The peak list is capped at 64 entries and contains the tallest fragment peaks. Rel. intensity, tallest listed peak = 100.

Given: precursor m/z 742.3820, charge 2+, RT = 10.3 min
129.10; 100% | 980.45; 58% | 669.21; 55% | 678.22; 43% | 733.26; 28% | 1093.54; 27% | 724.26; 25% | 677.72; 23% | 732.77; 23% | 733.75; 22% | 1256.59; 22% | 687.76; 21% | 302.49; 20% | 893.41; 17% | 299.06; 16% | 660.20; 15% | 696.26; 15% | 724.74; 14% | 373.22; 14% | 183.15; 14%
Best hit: KVYLSEC[Carbamidomethyl]KTGNGK (fairly confident, 90%)
Theoretical neutral mass: 1482.7501 Da
Precursor mass error: -0.4 ppm
Matched intensity: 42%
Cleavages seen: 4 of 12
From protein: Plasminogen (PLG, P00747)
Species: Homo sapiens
Order taken from the database: K1-V2, E6-K13
Ions assigned: 129.10 y1-18, 373.22 b3-18, 893.41 y8, 980.45 y9, 1093.54 y10, 1256.59 y11

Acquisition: Organism of origin: Homo sapiens. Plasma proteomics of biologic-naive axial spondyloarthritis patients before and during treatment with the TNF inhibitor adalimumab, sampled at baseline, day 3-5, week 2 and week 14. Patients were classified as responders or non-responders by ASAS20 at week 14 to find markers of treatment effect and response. Sample details: material: depleted plasma; time: baseline; treatment: none (pre-treatment); clinical group: axial spondyloarthritis, responder. The proteins had been digested by trypsin. The experiment used Q Exactive HF as its mass spectrometer.